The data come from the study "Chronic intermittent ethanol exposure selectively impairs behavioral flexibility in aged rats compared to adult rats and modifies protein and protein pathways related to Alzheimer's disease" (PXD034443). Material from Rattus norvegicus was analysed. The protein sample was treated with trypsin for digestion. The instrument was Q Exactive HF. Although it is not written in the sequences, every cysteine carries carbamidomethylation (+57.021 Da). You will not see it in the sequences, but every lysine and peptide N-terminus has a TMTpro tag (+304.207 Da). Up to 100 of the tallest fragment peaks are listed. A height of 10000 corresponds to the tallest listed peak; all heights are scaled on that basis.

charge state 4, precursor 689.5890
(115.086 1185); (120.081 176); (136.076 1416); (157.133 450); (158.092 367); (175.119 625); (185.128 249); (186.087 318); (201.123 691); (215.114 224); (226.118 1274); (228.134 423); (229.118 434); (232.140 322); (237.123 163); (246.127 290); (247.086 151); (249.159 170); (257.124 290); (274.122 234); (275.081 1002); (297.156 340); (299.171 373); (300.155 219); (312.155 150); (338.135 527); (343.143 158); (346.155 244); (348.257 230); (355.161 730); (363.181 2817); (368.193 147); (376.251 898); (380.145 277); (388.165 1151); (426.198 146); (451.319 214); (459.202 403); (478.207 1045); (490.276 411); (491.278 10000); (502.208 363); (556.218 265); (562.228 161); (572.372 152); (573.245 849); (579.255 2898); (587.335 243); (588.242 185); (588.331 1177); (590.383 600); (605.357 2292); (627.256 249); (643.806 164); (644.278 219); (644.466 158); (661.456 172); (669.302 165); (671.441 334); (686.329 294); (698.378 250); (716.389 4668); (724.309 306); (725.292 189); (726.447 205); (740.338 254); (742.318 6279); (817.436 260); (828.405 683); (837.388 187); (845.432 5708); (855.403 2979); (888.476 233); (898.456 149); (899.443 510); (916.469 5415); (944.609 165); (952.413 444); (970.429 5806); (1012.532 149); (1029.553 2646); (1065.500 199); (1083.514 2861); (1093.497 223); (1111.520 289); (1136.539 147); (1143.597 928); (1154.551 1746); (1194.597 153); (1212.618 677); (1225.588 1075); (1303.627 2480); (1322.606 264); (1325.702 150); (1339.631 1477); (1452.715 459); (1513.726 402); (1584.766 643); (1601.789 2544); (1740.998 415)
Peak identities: 175.119 = y1, 232.140 = y2, 363.181 = y3, 478.207 = y4, 579.255 = y5, 742.318 = y6, 855.403 = y7, 970.429 = y8, 1083.514 = y9, 1154.551 = y10, 1225.588 = y11, 1339.631 = y12, 1452.715 = y13, 376.251 = b1, 491.278 = b2, 588.331 = b3, 716.389 = b4, 845.432 = b5, 916.469 = b6, 1029.553 = b7, 1143.597 = b8, 1303.627 = b9, 1601.789 = b12, 158.092 = y1-NH3, 215.114 = y2-NH3, 346.155 = y3-NH3, 562.228 = y5-NH3, 724.309 = y6-H2O, 725.292 = y6-NH3, 837.388 = y7-H2O, 952.413 = y8-H2O, 1065.500 = y9-H2O, 1136.539 = y10-H2O, 1322.606 = y12-NH3, 698.378 = b4-H2O, 828.405 = b5-NH3, 898.456 = b6-H2O, 899.443 = b6-NH3, 1012.532 = b7-NH3, 1513.726 = b11-NH3, 1584.766 = b12-NH3, 348.257 = a1, 817.436 = a5, 888.476 = a6, 157.133 = internal AI-CO, 185.128 = internal AI, 186.087 = internal NA, 201.123 = internal ID-CO, 226.118 = internal PQ, 228.134 = internal IN, 229.118 = internal ID, 246.127 = internal CL-CO, 247.086 = internal NC-CO, 257.124 = internal NAA, 274.122 = internal CL, 275.081 = internal NC, 299.171 = internal AIN, 300.155 = internal AID, 355.161 = internal PQE, 380.145 = internal YTD, 388.165 = internal INC, 426.198 = internal PQEA, 459.202 = internal AINC, 502.208 = internal NCLN, 136.076 = immonium Y
First choice: ADPQEAINCLNAAIDIYTDMGR (near certain, 99%)
Calculated monoisotopic mass: 2754.3278 Da
Mass error: -0.3 ppm
Explained intensity: 87%
Cleavages seen: 21 of 21
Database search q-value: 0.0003
Protein's organism: Rattus norvegicus
Residues whose order the peaks leave open: none